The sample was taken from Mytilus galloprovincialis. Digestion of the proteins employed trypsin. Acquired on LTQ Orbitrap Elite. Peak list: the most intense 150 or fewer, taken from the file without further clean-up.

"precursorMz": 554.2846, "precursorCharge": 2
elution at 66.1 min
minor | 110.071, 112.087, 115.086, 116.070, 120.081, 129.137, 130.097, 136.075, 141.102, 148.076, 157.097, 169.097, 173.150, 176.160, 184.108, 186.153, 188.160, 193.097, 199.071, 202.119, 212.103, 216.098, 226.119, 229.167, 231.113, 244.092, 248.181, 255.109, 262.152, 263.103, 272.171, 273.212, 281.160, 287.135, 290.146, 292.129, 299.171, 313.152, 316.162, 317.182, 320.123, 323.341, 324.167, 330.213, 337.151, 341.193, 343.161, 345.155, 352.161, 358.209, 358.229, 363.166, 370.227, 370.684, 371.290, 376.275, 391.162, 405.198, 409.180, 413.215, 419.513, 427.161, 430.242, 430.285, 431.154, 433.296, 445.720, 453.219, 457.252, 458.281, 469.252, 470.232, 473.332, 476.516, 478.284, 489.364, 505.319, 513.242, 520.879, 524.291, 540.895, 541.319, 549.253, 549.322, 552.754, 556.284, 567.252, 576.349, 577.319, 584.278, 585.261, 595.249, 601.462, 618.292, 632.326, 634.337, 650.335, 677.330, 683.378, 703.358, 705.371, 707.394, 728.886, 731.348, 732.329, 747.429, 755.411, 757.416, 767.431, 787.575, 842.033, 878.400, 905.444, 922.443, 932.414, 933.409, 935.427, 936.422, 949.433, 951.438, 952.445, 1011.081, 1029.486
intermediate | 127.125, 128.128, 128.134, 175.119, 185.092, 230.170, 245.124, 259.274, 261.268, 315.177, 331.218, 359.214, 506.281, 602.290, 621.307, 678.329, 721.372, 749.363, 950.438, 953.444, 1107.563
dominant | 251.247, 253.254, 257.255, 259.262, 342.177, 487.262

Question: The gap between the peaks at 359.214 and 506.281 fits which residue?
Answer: The distance between the peaks is 147.067, which fits the residue mass of phenylalanine (F), 147.068.

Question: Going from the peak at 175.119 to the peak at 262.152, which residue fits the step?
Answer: For a gap of 87.033, the match is serine (S), with residue mass 87.032.

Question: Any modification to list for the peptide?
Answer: Yes, the peptide is modified: a TMT 6/10/11-plex tag on the N-terminus and deamidation on N3.

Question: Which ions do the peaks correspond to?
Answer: 175.119 [y1 +R], 262.152 [y2 +S], 430.242 [y4 +AP], 487.262 [y5 +G], 602.290 [y6 +N(+0.98)], 359.214 [b1 +(+229.16)-E], 506.281 [b2 +F], 621.307 [b3 +N(+0.98)], 678.329 [b4 +G], 749.363 [b5 +A], 245.124 [y2-NH3], 341.193 [y3-H2O], 342.177 [y3-NH3], 413.215 [y4-NH3], 469.252 [y5-H2O], 470.232 [y5-NH3], 584.278 [y6-H2O], 585.261 [y6-NH3], 331.218 [a1], 478.284 [a2], 650.335 [a4], 721.372 [a5], 1107.563 [precursor], 141.102 [internal-AP-CO], 157.097 [internal-PS-CO], 169.097 [internal-AP], 185.092 [internal-PS], 226.119 [internal-GAP], 244.092 [internal-N(+0.98)GA], 263.103 [internal-FN(+0.98)], 313.152 [internal-GAPS], 320.123 [internal-FN(+0.98)G], 391.162 [internal-FN(+0.98)GA], 112.087 [Imm-R-NH3], 120.081 [Imm-F], 230.170 [tag ion], 127.125 [reporter ion], 128.128 [reporter ion], 128.134 [reporter ion], 129.137 [reporter ion]

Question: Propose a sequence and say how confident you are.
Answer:
1. (+229.16)-EFN(+0.98)GAPSR - 99%

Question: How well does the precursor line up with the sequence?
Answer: Error -1.2 ppm vs. calculated m/z 554.2852.